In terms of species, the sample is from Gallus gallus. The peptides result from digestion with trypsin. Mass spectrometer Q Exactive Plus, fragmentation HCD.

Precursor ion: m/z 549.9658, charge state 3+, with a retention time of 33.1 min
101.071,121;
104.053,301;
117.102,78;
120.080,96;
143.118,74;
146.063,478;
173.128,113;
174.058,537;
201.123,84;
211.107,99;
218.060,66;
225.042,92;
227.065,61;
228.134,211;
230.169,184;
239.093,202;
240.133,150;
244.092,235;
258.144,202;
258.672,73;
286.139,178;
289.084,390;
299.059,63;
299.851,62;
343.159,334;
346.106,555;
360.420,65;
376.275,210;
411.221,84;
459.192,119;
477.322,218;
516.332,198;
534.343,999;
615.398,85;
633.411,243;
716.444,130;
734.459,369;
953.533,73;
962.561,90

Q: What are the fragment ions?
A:
376.275	y1
477.322	y2
534.343	y3
633.411	y4
734.459	y5
962.561	y7
174.058	b1
289.084	b2
346.106	b3
459.192	b4
516.332	y3-H2O
258.672	y3-H2O++
615.398	y4-H2O
716.444	y5-H2O
146.063	a1
173.128	internal TV-CO
201.123	internal TV
228.134	internal VQ
240.133	internal TVG-H2O
244.092	internal QD
258.144	internal TVG
286.139	internal DGI
343.159	internal VQD
101.071	Imm-Q
104.053	Imm-M
230.169	cleaved tag

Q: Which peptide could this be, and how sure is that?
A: (ac)-MDGIVQDITVGTK(tmt) (confidence 99%)

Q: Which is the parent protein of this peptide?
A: Polypyrimidine tract-binding protein 1 (PTBP1, A0A8V1ABY0), residues 1 to 13.

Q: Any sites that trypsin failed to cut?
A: Count: 0.